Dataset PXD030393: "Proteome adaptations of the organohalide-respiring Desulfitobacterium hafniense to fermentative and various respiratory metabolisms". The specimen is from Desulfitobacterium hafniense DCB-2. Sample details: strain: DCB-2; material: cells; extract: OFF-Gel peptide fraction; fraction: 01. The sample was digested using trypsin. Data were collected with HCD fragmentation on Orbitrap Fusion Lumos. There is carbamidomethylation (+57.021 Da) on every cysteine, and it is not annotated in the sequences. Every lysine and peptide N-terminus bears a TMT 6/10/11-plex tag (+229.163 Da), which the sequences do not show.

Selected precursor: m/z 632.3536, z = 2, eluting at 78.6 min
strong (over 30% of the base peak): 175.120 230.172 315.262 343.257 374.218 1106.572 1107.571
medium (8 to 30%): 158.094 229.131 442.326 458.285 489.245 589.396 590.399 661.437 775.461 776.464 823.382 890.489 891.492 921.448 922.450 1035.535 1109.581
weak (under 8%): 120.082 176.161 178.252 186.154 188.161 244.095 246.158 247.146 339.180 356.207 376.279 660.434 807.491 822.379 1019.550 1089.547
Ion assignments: 175.120 y1 +R | 246.158 y2 +A | 374.218 y3 +Q | 489.245 y4 +D | 822.379 y7 +FAD | 921.448 y8 +V | 343.257 b1 +I | 442.326 b2 +V | 589.396 b3 +F | 660.434 b4 +A | 775.461 b5 +D | 890.489 b6 +D | 158.094 y1-NH3 | 229.131 y2-NH3 | 356.207 y3-H2O | 315.262 a1 | 244.095 internal DQ | 247.146 internal VF | 120.082 F immonium | 230.172 intact tag
Sequence: IVFADDQAR
ID confidence: 99%
Modifications: only the fixed ones
Elemental formula: C53[13C]4H91N14[15N]O17
Matched intensity: 61%
Bonds covered: 8 of 8
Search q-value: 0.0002
Stretches of unproven order: none